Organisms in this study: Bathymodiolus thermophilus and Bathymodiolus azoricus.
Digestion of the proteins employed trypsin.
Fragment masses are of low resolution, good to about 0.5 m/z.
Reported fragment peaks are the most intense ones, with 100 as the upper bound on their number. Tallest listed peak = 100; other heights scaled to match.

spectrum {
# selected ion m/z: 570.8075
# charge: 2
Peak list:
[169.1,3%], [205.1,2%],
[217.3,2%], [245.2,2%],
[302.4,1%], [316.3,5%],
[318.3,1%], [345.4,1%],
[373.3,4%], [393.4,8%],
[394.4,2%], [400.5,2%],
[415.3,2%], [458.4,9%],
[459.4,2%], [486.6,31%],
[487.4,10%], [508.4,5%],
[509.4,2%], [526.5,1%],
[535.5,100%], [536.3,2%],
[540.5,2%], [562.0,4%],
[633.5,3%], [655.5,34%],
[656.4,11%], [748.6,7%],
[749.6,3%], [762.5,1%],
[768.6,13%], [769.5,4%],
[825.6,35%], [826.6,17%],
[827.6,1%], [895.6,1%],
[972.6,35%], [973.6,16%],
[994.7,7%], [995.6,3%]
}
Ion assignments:
| m/z | ion |
|---|---|
| 393.4 | y3 |
| 508.4 | y4 |
| 655.5 | y5 |
| 768.6 | y6 |
| 825.6 | y7 |
| 972.6 | y8 |
| 535.5 | y9++ |
| 169.1 | b2 |
| 316.3 | b3 |
| 373.3 | b4 |
| 633.5 | b6 |
| 748.6 | b7 |
| 895.6 | b8 |
| 994.7 | b9 |
| 458.4 | a5 |
| 486.6 | y8++ or b5 |
| 562.0 | parent-H2O++ |
| 394.4 | y3 13C |
| 509.4 | y4 13C |
| 656.4 | y5 13C |
| 749.6 | b7 13C |
| 769.5 | y6 13C |
| 826.6 | y7 13C |
| 973.6 | y8 13C |
| 995.6 | b9 13C |
Rank 1: APFGIFDFVK (99%)
Modifications: none
Precursor error: -1.0 ppm
Intensity explained: 92%
Order taken from the database: none